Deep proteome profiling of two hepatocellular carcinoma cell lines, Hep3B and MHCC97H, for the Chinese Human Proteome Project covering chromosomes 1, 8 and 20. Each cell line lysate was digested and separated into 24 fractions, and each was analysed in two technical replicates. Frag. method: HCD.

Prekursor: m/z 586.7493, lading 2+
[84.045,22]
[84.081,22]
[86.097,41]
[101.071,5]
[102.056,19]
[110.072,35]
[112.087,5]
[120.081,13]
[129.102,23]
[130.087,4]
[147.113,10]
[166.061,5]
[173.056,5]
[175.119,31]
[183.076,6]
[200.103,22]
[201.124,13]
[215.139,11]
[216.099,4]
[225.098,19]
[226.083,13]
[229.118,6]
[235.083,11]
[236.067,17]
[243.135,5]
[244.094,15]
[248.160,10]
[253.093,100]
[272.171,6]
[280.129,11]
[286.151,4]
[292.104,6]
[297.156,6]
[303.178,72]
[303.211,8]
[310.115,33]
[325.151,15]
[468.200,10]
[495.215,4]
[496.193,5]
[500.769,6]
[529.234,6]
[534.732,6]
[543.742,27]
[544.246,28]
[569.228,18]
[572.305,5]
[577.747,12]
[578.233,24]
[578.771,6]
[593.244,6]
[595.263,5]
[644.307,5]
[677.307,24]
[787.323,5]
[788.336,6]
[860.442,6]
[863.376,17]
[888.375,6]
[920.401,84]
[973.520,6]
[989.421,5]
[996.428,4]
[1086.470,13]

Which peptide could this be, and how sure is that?
DHGWVC[Carbamidomethyl]DQR
Reliability: near certain, 99%

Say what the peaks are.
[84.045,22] imm(Q-NH3)
[84.081,22] unassigned
[86.097,41] unassigned
[101.071,5] imm(Q)
[102.056,19] unassigned
[110.072,35] imm(H)
[112.087,5] imm(R-NH3)
[120.081,13] unassigned
[129.102,23] unassigned
[130.087,4] unassigned
[147.113,10] unassigned
[166.061,5] unassigned
[173.056,5] unassigned
[175.119,31] y1
[183.076,6] unassigned
[200.103,22] unassigned
[201.124,13] unassigned
[215.139,11] unassigned
[216.099,4] internal DQ-CO
[225.098,19] a2
[226.083,13] unassigned
[229.118,6] unassigned
[235.083,11] b2-H2O
[236.067,17] unassigned
[243.135,5] unassigned
[244.094,15] internal DQ
[248.160,10] unassigned
[253.093,100] b2
[272.171,6] unassigned
[280.129,11] unassigned
[286.151,4] y2-NH3
[292.104,6] b3-H2O
[297.156,6] unassigned
[303.178,72] y2
[303.211,8] unassigned
[310.115,33] b3
[325.151,15] unassigned
[468.200,10] a4
[495.215,4] unassigned
[496.193,5] b4
[500.769,6] unassigned
[529.234,6] y8^2
[534.732,6] unassigned
[543.742,27] unassigned
[544.246,28] unassigned
[569.228,18] unassigned
[572.305,5] unassigned
[577.747,12] parent-H2O^2
[578.233,24] y4
[578.771,6] unassigned
[593.244,6] unassigned
[595.263,5] b5
[644.307,5] unassigned
[677.307,24] y5
[787.323,5] unassigned
[788.336,6] unassigned
[860.442,6] unassigned
[863.376,17] y6
[888.375,6] unassigned
[920.401,84] y7
[973.520,6] unassigned
[989.421,5] unassigned
[996.428,4] unassigned
[1086.470,13] unassigned

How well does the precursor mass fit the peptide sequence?
Computed m/z 586.7487, giving +1.0 ppm error.

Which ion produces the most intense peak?
The signal at m/z 253.093 corresponds to b2, namely the first 2 residues (DH), charge 1+.

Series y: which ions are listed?
y1, y2, y4, y5, y6, y7 and y8.

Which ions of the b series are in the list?
b2, b3, b4 and b5.